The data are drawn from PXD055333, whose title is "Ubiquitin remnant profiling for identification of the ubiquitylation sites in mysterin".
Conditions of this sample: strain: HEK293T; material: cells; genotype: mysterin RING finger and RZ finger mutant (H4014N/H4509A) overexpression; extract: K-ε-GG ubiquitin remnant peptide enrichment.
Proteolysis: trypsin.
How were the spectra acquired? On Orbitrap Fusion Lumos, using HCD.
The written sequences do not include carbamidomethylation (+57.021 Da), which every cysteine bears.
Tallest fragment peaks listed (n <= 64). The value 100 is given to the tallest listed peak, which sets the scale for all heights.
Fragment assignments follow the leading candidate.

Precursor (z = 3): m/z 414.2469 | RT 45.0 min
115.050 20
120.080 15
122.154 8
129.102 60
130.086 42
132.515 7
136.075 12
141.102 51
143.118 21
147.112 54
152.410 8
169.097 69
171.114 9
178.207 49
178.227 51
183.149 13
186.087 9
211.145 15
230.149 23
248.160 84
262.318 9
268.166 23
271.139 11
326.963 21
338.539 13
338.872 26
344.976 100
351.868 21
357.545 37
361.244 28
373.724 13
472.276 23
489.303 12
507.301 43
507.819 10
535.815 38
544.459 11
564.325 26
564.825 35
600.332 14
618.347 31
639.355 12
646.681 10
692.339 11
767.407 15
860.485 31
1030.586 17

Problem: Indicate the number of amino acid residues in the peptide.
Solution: Residues: 10.

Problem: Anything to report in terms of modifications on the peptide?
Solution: Yes. The peptide carries the following: a diglycine remnant of ubiquitin on K5.

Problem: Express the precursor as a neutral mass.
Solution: Neutral mass = 3 × (m/z − 1.00728) = 1239.719 Da.

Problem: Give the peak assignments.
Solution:
  129.102 y_1-H2O
  130.086 y_1-NH3
  147.112 y_1
  183.149 a_2
  211.145 b_2
  230.149 y_2-H2O
  248.160 y_2
  268.166 int(PAV)
  361.244 y_3
  472.276 y_4-NH3
  489.303 y_4
  564.325 y_9++
  564.825 y_9++ isotope
  600.332 y_5-H2O
  618.347 y_5
  767.407 int(PAVK(gg)EQ)
  860.485 y_6
  1030.586 y_8

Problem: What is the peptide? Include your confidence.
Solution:
* IPAVK(gg)EQITK | 99%

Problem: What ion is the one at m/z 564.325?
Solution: At m/z 564.325 the ion is y_9++, which denotes the last 9 residues (PAVKEQITK), charge 2+.

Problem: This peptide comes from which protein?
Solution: Heat shock 70 kDa protein 4L (HSPA4L, O95757), residues 347 to 356.